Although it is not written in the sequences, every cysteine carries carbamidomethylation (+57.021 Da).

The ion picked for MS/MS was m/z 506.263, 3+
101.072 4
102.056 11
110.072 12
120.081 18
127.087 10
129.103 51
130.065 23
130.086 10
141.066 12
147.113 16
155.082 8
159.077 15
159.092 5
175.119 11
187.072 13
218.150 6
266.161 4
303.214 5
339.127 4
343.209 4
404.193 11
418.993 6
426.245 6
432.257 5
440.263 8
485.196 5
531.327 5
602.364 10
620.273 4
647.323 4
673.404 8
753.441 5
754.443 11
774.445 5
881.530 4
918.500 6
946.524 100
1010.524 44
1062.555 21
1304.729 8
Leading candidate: GPSNVGSGSTAAVEKR
Probability: 0.99
PTMs: none
Formula: C61H105N21O24
Theoretical neutral mass: 1515.7641 Da
Explained intensity: 21%
Bonds covered: 10 of 15
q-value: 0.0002
Protein: Uncharacterized protein (Tb07.28B13.510, Q57WG9)
Neutral mass: 1515.767 Da
Labelled peaks:
y1: 175.119
y2: 303.214
y3: 432.257
y4: 531.327
y5: 602.364
y6: 673.404
y7: 774.445
y9: 918.500
y11: 1062.555
b2: 155.082
b4-17: 339.127
a2: 127.087
imm E: 102.056

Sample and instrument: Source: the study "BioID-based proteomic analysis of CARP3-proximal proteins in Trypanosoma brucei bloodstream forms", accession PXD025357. The biological material was derived from Trypanosoma brucei. Sample conditions: material: cells; time: bloodstream form. The proteins were cleaved with trypsin. MS used: Q Exactive. Multiply charged fragments may be listed at their singly charged m/z, since the data were charge-deconvoluted.